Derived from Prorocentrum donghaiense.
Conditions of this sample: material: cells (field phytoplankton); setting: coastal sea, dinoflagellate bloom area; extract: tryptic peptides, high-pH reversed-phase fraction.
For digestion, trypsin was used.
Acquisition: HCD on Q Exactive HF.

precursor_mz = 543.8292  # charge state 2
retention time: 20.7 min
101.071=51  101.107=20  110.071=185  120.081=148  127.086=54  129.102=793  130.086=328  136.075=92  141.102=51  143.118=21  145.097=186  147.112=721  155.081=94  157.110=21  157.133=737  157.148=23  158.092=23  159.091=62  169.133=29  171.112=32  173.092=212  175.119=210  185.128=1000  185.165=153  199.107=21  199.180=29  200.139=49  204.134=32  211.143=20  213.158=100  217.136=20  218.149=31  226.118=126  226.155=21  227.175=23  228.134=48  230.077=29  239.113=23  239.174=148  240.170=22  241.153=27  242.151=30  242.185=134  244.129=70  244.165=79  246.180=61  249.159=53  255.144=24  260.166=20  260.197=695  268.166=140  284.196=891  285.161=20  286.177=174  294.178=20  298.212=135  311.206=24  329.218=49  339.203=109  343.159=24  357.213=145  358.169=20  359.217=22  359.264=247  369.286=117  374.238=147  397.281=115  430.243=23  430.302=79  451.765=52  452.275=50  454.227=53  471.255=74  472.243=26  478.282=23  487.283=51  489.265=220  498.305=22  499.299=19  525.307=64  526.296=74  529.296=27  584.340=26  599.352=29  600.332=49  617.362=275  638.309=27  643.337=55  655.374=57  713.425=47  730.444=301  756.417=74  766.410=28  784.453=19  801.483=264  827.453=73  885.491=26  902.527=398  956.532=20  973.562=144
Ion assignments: 101.107 K immonium | 129.102 y1-H2O | 130.086 y1-NH3 | 145.097 int. AT-CO | 147.112 y1 | 155.081 int. AT-H2O | 157.133 a2 | 173.092 int. AT | 185.128 b2 | 200.139 int. NL-CO | 228.134 int. NL | 230.077 int. DN | 242.185 y2-H2O | 244.129 int. KD | 260.197 y2 | 268.166 b3-H2O | 286.177 b3 | 329.218 a4 | 339.203 b4-H2O | 343.159 int. DNL | 357.213 b4 | 358.169 int. KDN | 374.238 y3 | 451.765 y8^2 | 471.255 y4-H2O | 472.243 y4-NH3 | 478.282 y9-H2O^2 | 487.283 y9^2 | 489.265 y4 | 599.352 y5-H2O | 600.332 y5-NH3 | 617.362 y5 | 713.425 b7 | 730.444 y6 | 784.453 y7-NH3 | 801.483 y7 | 827.453 b8 | 885.491 y8-NH3 | 902.527 y8 | 956.532 y9-NH3 | 973.562 y9
Suggested sequence: IATALKDNLK
Assignment confidence: confident
Mods: none
Elemental formula: C48H87N13O15
Calculated mass: 1085.6445 Da
Precursor error: -0.6 ppm
Protein: Clathrin/coatomer adaptor adaptin-like N-terminal domain-containing protein (PCOR1329_LOCUS67751, A0ABN9WIS3)
Observed mass: 1085.644 Da
Residues whose order the peaks leave open: none